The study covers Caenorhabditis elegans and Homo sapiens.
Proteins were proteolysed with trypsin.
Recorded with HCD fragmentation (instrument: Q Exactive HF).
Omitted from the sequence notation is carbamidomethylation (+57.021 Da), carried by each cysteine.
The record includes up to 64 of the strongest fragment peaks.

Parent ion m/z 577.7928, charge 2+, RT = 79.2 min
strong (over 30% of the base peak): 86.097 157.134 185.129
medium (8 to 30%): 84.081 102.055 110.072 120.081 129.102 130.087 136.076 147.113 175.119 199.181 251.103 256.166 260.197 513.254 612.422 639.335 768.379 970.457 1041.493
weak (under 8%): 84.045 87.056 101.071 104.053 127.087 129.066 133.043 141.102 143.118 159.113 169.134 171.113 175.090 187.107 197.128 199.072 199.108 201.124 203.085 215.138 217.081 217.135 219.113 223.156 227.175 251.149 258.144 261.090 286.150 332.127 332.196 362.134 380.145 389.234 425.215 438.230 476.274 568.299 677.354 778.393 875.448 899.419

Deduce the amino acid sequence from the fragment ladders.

For the precursor at m/z 577.7928 in charge state 2+, the neutral mass is 1153.571 Da.

y-ion series, C-terminus onward, starting at 19.018 (water plus a proton):
y1 147.113: +128.095 = K
y2 260.197: +113.084 = L/I
y4 476.274: +216.077 = a gap (could be D + T, or E + S, in either order)
y5 639.335: +163.061 = Y
y6 768.379: +129.044 = E
y7 899.419: +131.040 = M
y8 970.457: +71.038 = A
y9 1041.493: +71.036 = A
MH+ - last y ion: 113.09 = L/I

In the b series, reading runs from the N-terminus and begins at a proton (1.007):
b2 185.129: +184.122 = a gap (could be A + L/I, in either order)
b3 256.166: +71.037 = A

Sequence with mass gaps: LAAMEY<216.077>LK. Read L as L or I.

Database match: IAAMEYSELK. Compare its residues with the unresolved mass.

Gap 216.077 -> SE (216.075)
The whole peptide comes to 1153.569 Da, against 1153.571 measured.

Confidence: 99%
Peak labels:
imm(E-H2O): 84.045
imm(K-NH3): 84.081
imm(L/I): 86.097
imm(E): 102.055
imm(M): 104.053
y1-H2O+: 129.102
y1-NH3+: 130.087
imm(Y): 136.076
y1+: 147.113
a2+: 157.134
internal-AM-CO: 175.090
b2+: 185.129
internal-SE-H2O: 199.072
internal-AM: 203.085
internal-SE: 217.081
internal-YS: 251.103
b3+: 256.166
y2+: 260.197
internal-ME: 261.090
internal-AME: 332.127
internal-EYS-H2O: 362.134
internal-EYS: 380.145
y4+: 476.274
y5+: 639.335
y6+: 768.379
y7+: 899.419
y8+: 970.457
y9+: 1041.493